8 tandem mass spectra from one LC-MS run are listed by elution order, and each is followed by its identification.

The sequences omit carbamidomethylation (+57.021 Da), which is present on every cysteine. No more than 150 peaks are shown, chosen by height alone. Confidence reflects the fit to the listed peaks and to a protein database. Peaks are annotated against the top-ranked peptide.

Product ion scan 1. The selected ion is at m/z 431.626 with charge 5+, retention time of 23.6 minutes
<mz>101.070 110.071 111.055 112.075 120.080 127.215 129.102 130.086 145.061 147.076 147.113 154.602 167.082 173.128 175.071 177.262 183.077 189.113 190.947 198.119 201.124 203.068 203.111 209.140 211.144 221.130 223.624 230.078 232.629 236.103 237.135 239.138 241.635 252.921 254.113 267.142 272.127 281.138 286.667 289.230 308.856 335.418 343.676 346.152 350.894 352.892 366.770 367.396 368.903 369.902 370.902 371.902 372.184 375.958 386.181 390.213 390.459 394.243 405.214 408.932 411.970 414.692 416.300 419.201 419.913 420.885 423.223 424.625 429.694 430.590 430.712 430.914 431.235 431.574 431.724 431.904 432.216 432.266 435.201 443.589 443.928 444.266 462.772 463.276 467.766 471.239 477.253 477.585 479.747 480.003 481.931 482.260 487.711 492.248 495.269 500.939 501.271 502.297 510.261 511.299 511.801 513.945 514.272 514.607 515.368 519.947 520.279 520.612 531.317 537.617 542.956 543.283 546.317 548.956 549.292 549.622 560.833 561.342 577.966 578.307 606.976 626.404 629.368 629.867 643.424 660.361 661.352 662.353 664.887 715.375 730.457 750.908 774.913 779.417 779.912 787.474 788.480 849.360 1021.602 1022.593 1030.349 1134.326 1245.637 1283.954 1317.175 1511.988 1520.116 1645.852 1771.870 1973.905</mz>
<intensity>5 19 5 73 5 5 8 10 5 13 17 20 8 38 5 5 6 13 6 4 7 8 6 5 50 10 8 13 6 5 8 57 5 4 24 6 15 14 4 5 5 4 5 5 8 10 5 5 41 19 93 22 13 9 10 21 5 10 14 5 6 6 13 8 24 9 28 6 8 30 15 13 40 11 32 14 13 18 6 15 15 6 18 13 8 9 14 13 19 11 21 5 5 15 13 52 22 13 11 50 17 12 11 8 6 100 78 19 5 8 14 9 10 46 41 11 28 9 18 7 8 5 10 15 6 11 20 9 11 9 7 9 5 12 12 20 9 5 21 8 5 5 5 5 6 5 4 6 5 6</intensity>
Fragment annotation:
immonium Q: 101.070
immonium H: 110.071
a1: 112.075
y1-H2O: 129.102
y1-NH3: 130.086
internal SG: 145.061
internal SS-CO: 147.076
y1: 147.113
internal SS: 175.071
internal HV-CO: 209.140
a2: 211.144
b2-H2O: 221.130
internal GGD: 230.078
internal HV: 237.135
b2: 239.138
internal PSS-H2O: 254.113
internal PSS: 272.127
y7^2: 394.243
b4-H2O: 405.214
y3: 416.300
y11^3: 419.913
b4: 423.223
y12^3: 443.589
y8^2: 462.772
y8^2 isotope: 463.276
y13^3: 481.931
a5: 482.260
b5-H2O: 492.248
y14^3: 500.939
y14^3 isotope: 501.271
y9-H2O^2: 502.297
b5: 510.261
y9^2: 511.299
y9^2 isotope: 511.801
y4: 515.368
y15^3: 519.947
y15^3 isotope: 520.279
y15^3 2nd isotope: 520.612
y16^3: 548.956
y16^3 isotope: 549.292
y16^3 2nd isotope: 549.622
y10^2: 560.833
y17^3: 577.966
y18^3: 606.976
y5-NH3: 626.404
y11^2: 629.368
y11^2 isotope: 629.867
y5: 643.424
y12^2: 664.887
y6: 730.457
y14^2: 750.908
y15^2: 779.417
y15^2 isotope: 779.912
y7: 787.474
y7 isotope: 788.480
y9: 1021.602
Putative IDs:
1. (+42.01)-PVPSSSGGDAHVPHGSQVIRK	0.99
Protein: Presequence protease, mitochondrial (PITRM1, Q5JRX3) | Position in protein: 821-841

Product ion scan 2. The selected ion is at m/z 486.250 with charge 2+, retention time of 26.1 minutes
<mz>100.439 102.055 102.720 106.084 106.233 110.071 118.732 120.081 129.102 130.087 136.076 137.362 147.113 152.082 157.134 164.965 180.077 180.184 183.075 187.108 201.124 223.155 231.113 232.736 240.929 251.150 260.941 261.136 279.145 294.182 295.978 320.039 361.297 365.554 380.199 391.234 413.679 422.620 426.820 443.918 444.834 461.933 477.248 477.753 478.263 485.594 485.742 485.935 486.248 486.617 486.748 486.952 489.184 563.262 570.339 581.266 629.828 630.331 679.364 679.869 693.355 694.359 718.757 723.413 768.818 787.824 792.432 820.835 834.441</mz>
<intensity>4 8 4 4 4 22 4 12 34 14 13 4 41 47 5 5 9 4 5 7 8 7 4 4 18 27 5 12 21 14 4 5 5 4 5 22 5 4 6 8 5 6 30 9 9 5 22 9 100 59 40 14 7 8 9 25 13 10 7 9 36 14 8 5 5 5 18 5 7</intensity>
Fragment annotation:
immonium H: 110.071
immonium F: 120.081
y1-H2O: 129.102
y1-NH3: 130.087
y1: 147.113
a1: 152.082
b1: 180.077
internal VT: 201.124
a2: 251.150
b2-H2O: 261.136
b2: 279.145
y2: 294.182
b3: 380.199
y3: 391.234
prec-H2O^2: 477.248
prec-H2O^2 isotope: 477.753
y4: 478.263
prec^2: 486.248
prec^2 isotope: 486.748
b5-H2O: 563.262
b5: 581.266
y6: 693.355
y6 isotope: 694.359
y7: 792.432
Putative IDs:
1. (+42.01)-HVTNSPFK	0.99
Protein: Filamin-C (FLNC, Q14315) | Position in protein: 2023-2030

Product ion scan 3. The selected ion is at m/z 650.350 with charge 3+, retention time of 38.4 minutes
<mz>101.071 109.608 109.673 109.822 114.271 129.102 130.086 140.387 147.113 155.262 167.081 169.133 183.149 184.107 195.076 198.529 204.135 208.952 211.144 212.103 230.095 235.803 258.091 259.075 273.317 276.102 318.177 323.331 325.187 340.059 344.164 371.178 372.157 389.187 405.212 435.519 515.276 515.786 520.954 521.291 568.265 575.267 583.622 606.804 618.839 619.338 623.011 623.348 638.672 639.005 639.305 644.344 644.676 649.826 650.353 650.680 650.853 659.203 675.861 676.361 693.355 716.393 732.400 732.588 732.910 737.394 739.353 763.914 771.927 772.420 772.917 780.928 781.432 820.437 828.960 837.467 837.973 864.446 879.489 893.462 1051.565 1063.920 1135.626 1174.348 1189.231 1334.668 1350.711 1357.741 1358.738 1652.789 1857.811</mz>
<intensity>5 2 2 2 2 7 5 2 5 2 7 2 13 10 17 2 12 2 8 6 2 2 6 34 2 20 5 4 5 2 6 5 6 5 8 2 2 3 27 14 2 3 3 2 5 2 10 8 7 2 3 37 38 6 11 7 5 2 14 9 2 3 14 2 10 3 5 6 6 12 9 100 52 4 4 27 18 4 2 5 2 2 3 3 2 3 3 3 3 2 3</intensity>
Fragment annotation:
a1: 101.071
y1-H2O: 129.102
y1-NH3: 130.086
y1: 147.113
internal LP-CO: 183.149
y2: 204.135
internal LP: 211.144
b2-CH4SO: 212.103
b2-H2O: 258.091
b2-NH3: 259.075
b2: 276.102
y3: 318.177
b3-CH4SO: 325.187
b3-H2O: 371.178
b3-NH3: 372.157
b3: 389.187
y4: 405.212
y14^3: 520.954
y14^3 isotope: 521.291
y5: 568.265
y11^2: 618.839
y11^2 isotope: 619.338
y6: 639.305
prec-H2O^3: 644.344
prec-H2O^3 isotope: 644.676
prec^3: 650.353
y12^2: 675.861
y12^2 isotope: 676.361
y13^2: 732.400
b13-H2O^2: 763.914
y14-H2O^2: 771.927
y14-NH3^2: 772.420
y14-NH3^2 isotope: 772.917
y14^2: 780.928
y14^2 isotope: 781.432
y15-NH3^2: 828.960
y15^2: 837.467
y15^2 isotope: 837.973
b15-H2O^2: 864.446
b16-NH3^2: 893.462
y10: 1135.626
y12: 1350.711
Putative IDs:
1. QM(+15.99)LPLNTNIRLAYSNGK	0.99
Protein: Exportin-1 (XPO1, O14980) | Position in protein: 296-312

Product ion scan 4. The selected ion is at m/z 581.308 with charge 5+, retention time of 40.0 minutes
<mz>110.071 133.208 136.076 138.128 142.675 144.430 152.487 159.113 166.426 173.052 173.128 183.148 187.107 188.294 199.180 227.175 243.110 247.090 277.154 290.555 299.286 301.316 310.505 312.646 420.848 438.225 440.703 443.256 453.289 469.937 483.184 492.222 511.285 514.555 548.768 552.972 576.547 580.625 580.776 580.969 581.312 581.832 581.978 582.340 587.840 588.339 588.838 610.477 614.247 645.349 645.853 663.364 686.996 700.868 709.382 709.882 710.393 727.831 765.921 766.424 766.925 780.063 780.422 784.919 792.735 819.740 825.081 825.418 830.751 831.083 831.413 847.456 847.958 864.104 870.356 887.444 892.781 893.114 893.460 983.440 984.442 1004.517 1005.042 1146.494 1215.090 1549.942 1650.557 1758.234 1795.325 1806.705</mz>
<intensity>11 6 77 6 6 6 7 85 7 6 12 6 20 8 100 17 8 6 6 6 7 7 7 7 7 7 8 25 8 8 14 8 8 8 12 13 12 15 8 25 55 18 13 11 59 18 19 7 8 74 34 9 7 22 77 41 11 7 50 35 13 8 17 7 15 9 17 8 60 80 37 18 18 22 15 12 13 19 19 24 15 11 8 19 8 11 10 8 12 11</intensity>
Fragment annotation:
immonium H: 110.071
immonium Y: 136.076
internal SV-CO: 159.113
internal SV: 187.107
a2: 199.180
b2: 227.175
internal IY: 277.154
y7^2: 453.289
internal DTEH: 483.184
b10^2: 548.768
y10^2: 587.840
y10^2 isotope: 588.339
y10^2 2nd isotope: 588.838
y11^2: 645.349
y11^2 isotope: 645.853
y12-NH3^2: 700.868
y12^2: 709.382
y12^2 isotope: 709.882
y13^2: 765.921
y13^2 isotope: 766.424
y13^2 2nd isotope: 766.925
y21^3: 830.751
y21^3 isotope: 831.083
y21^3 2nd isotope: 831.413
y14^2: 847.456
y14^2 isotope: 847.958
y23^3: 892.781
y23^3 isotope: 893.114
y17^2: 1004.517
Putative IDs:
1. LISVDTEHSNIYLQN(+0.98)GPDRIGRLYK	0.90
Protein: Ceruloplasmin (CP, P00450) | Position in protein: 44-68

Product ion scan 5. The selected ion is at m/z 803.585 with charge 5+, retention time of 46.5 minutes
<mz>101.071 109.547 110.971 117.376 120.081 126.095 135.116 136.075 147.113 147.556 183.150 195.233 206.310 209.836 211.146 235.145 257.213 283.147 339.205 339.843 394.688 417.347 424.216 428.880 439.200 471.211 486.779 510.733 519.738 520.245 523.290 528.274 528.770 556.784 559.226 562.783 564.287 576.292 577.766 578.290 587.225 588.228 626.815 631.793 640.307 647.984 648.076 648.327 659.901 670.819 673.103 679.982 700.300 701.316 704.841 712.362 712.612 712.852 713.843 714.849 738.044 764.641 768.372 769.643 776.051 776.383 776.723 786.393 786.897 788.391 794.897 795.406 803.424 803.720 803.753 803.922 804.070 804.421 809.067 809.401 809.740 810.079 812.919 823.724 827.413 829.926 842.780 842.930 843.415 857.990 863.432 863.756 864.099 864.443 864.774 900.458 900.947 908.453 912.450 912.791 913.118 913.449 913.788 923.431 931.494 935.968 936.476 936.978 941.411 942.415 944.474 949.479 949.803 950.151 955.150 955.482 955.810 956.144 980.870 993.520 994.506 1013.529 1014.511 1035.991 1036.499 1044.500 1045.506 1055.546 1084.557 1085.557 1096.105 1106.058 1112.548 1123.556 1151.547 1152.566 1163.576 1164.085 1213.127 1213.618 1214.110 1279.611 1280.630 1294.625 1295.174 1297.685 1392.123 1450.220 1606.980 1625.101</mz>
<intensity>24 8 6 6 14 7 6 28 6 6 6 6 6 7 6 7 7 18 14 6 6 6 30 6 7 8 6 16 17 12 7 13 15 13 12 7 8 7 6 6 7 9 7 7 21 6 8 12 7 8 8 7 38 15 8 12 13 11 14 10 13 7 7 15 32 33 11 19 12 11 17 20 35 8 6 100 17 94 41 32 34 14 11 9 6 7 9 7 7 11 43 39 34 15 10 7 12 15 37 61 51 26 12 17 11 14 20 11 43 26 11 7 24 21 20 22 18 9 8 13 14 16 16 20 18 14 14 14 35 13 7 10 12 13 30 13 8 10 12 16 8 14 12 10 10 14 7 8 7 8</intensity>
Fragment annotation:
immonium Q: 101.071
immonium F: 120.081
immonium Y: 136.075
y1: 147.113
internal PLQ: 339.205
y7^2: 394.688
internal QFY: 439.200
b9^2: 471.211
b10-H2O^2: 510.733
b10^2: 519.738
b10^2 isotope: 520.245
y10^2: 528.274
y11^2: 556.784
a5: 559.226
y5: 564.287
b5: 587.225
b12-NH3^2: 631.793
b12^2: 640.307
b6: 700.300
b13-H2O^2: 704.841
b13^2: 713.843
y22^3: 776.051
y22^3 isotope: 776.383
y22^3 2nd isotope: 776.723
y23^3: 809.067
y23^3 isotope: 809.401
y23^3 2nd isotope: 809.740
y23^3 3rd isotope: 810.079
y24^3: 863.432
y25^3: 912.450
y25^3 isotope: 912.791
y25^3 2nd isotope: 913.118
y25^3 3rd isotope: 913.449
b9: 941.411
b9 isotope: 942.415
y26^3: 955.150
y26^3 isotope: 955.482
y26^3 2nd isotope: 955.810
y26^3 3rd isotope: 956.144
y10: 1055.546
y21^2: 1106.058
y11: 1112.548
a11: 1123.556
b11: 1151.547
y22^2: 1163.576
y22^2 isotope: 1164.085
y23^2: 1213.127
y23^2 isotope: 1213.618
y23^2 2nd isotope: 1214.110
b12: 1279.611
y24^2: 1294.625
Putative IDs:
1. YDGNHIPGSPLQFYVDAINSRHVSAYGPGLSHGM(+15.99)VNK	0.90
Protein: Filamin-C (FLNC, Q14315) | Position in protein: 1840-1876

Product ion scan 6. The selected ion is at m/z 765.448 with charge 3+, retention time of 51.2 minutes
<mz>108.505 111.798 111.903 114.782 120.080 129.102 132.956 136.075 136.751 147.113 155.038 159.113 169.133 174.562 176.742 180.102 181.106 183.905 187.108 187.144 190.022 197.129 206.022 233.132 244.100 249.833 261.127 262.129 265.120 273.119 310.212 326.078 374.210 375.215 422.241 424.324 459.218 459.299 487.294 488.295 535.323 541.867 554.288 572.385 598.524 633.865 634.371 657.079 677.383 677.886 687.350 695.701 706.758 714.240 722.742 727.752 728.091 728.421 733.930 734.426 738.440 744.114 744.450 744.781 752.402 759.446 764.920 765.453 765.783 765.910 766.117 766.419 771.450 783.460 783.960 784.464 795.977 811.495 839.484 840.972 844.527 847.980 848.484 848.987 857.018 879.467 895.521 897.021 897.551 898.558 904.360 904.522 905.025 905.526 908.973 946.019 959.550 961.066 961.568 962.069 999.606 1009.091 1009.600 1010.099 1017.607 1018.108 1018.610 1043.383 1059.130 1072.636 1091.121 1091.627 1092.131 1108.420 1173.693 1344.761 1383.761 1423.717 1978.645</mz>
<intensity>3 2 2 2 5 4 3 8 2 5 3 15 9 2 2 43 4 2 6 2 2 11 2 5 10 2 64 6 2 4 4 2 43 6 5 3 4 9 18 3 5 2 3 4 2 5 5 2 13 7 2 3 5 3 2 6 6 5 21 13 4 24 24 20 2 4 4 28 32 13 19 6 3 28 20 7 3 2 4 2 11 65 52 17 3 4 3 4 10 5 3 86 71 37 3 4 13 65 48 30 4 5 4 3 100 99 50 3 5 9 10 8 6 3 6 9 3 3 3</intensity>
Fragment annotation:
y1-H2O: 129.102
y1: 147.113
y2-NH3: 187.108
b2-CH4SO: 197.129
a2: 233.132
b2: 261.127
b2 isotope: 262.129
b3-CH4SO: 310.212
b3: 374.210
b3 isotope: 375.215
a4: 459.299
b4: 487.294
b4 isotope: 488.295
y11^2: 633.865
y11^2 isotope: 634.371
y12^2: 677.383
y12^2 isotope: 677.886
y19^3: 727.752
y19^3 isotope: 728.091
y19^3 2nd isotope: 728.421
y13^2: 733.930
y13^2 isotope: 734.426
prec-CH4SO^3: 744.114
prec-CH4SO^3 isotope: 744.450
prec-CH4SO^3 2nd isotope: 744.781
prec-H2O^3: 759.446
y14^2: 783.460
y14^2 isotope: 783.960
y14^2 2nd isotope: 784.464
y15^2: 847.980
y15^2 isotope: 848.484
y15^2 2nd isotope: 848.987
y16-H2O^2: 895.521
y16^2: 904.522
y16^2 isotope: 905.025
y16^2 2nd isotope: 905.526
y17^2: 961.066
y17^2 isotope: 961.568
y17^2 2nd isotope: 962.069
y18-NH3^2: 1009.091
y18-NH3^2 isotope: 1009.600
y18-NH3^2 2nd isotope: 1010.099
y18^2: 1017.607
y18^2 isotope: 1018.108
y18^2 2nd isotope: 1018.610
y19-CH4SO^2: 1059.130
y19^2: 1091.121
y19^2 isotope: 1091.627
y19^2 2nd isotope: 1092.131
Putative IDs:
1. LM(+15.99)LLLEVISGERLPKPERGK	0.99
Protein: Alpha-actinin-4 (ACTN4, O43707) | Position in protein: 84-103

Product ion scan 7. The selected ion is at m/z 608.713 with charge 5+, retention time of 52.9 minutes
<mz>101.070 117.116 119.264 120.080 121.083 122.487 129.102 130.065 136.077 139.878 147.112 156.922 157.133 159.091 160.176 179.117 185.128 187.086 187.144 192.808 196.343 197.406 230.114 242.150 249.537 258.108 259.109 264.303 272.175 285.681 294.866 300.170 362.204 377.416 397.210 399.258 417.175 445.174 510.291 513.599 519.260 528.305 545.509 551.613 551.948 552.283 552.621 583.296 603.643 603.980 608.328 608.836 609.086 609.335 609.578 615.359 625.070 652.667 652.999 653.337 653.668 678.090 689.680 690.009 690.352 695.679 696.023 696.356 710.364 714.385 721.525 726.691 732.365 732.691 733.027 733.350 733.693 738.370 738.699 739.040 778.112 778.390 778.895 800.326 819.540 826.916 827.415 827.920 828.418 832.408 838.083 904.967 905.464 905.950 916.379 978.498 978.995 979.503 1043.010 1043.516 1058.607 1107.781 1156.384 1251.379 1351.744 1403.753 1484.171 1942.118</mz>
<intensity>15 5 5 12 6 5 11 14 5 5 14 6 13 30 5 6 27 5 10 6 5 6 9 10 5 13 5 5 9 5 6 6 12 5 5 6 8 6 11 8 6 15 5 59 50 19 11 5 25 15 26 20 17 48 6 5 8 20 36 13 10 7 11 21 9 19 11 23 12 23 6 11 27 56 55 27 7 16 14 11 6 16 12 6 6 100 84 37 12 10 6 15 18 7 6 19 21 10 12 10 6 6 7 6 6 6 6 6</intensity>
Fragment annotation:
immonium Q: 101.070
immonium F: 120.080
y1-H2O: 129.102
immonium Y: 136.077
y1: 147.112
a2: 157.133
immonium W: 159.091
b2: 185.128
internal QE-CO: 230.114
internal LQ: 242.150
internal QE: 258.108
internal QE isotope: 259.109
internal WL-CO: 272.175
internal WL: 300.170
y4: 362.204
b4: 399.258
internal TEW: 417.175
b5-H2O: 510.291
y14^3: 519.260
b5: 528.305
y15^3: 551.613
y15^3 isotope: 551.948
y15^3 2nd isotope: 552.283
y15^3 3rd isotope: 552.621
y17^3: 603.643
y17^3 isotope: 603.980
y18^3: 652.667
y18^3 isotope: 652.999
y18^3 2nd isotope: 653.337
y18^3 3rd isotope: 653.668
y19^3: 695.679
b6: 714.385
y20^3: 738.370
y20^3 isotope: 738.699
y14^2: 778.390
y14^2 isotope: 778.895
y15^2: 826.916
y15^2 isotope: 827.415
y15^2 2nd isotope: 827.920
y15^2 3rd isotope: 828.418
y22^3: 838.083
y17^2: 904.967
y17^2 isotope: 905.464
y18^2: 978.498
y18^2 isotope: 978.995
y18^2 2nd isotope: 979.503
y19^2: 1043.010
y19^2 isotope: 1043.516
Putative IDs:
1. LALTEWLQEFGVPHQYSSRQVAHSGAK	0.90
Protein: Protein O-GlcNAcase (OGA, O60502) | Position in protein: 382-408

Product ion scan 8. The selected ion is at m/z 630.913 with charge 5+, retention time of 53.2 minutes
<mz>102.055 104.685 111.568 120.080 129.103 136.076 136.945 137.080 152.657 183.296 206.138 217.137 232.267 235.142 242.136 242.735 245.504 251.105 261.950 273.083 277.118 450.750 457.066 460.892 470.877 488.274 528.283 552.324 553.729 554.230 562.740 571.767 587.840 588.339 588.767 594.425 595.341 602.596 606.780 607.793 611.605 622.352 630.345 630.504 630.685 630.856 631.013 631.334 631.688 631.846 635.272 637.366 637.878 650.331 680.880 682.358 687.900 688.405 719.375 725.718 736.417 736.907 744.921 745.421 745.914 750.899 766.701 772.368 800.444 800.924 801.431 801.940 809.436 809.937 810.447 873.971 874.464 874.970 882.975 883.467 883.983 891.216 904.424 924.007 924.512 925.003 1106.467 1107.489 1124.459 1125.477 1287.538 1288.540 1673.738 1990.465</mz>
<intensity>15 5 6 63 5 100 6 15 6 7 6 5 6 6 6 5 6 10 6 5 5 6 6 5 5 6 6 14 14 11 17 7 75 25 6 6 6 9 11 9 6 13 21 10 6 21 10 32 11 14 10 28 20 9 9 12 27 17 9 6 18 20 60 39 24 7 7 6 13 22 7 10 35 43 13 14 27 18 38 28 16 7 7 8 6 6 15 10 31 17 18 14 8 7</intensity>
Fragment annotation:
immonium E: 102.055
immonium F: 120.080
y1-H2O: 129.103
immonium Y: 136.076
immonium Y isotope: 137.080
internal SY: 251.105
internal FE: 277.118
y9^2: 552.324
b10-H2O^2: 553.729
b10-H2O^2 isotope: 554.230
b10^2: 562.740
y10^2: 587.840
y10^2 isotope: 588.339
b11-H2O^2: 635.272
y11^2: 637.366
y12^2: 687.900
y12^2 isotope: 688.405
y13-NH3^2: 736.417
y13^2: 744.921
y13^2 isotope: 745.421
y14-H2O^2: 800.444
y14-NH3^2: 800.924
y14-NH3^2 isotope: 801.431
y14-NH3^2 2nd isotope: 801.940
y14^2: 809.436
y14^2 isotope: 809.937
y15-H2O^2: 873.971
y15-NH3^2: 874.464
y15-NH3^2 isotope: 874.970
y15^2: 882.975
y16-NH3^2: 924.007
y16-NH3^2 isotope: 924.512
b10-H2O: 1106.467
b10: 1124.459
b11: 1287.538
b11 isotope: 1288.540
Putative IDs:
1. YNYHLDSSGSYVFENTVATVMALRREK	0.90
Protein: Alanine--tRNA ligase, cytoplasmic (AARS1, P49588) | Position in protein: 487-513

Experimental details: The biological source of the sample is Homo sapiens. Cleavage enzyme: trypsin. For these spectra the fragmentation method was HCD.